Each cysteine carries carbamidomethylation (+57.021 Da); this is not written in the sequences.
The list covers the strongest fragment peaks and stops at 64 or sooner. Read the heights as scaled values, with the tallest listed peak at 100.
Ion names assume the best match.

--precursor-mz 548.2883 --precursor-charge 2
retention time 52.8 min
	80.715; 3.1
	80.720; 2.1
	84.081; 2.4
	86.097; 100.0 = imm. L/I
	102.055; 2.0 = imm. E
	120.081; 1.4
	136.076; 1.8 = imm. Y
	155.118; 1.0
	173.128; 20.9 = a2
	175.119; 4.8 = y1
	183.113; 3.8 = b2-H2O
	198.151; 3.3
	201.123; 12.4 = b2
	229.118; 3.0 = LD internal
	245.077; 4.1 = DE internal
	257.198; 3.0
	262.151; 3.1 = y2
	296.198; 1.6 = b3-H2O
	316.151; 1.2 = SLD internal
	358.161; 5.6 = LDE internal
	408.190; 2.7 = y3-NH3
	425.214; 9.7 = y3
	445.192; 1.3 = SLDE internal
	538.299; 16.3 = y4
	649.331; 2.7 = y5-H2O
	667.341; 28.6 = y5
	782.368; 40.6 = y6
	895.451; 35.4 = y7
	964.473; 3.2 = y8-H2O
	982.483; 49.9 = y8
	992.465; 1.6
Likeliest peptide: ISLDELYSR (99%)
Modified residues: none
Formula: C48H78N12O17
Calculated mass: 1094.5608 Da
Intensity explained: 95%
Precursor neutral mass: 1094.562 Da
Order taken from the database: none

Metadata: Source species: Schistosoma mansoni. Adult worms perfused from mice at 45 days, fixed in RNAlater, microdissected; sonicated, RapiGest denaturation, reduction/alkylation, trypsin digestion; nano-LC-MS/MS DDA on Q Exactive HF, Orbitrap Fusion (CID/HCD) or Q Exactive (geLC). Sample conditions: material: esophageal fragment; time: adult, 45 days after mouse infection. Enzyme used for proteolysis: trypsin.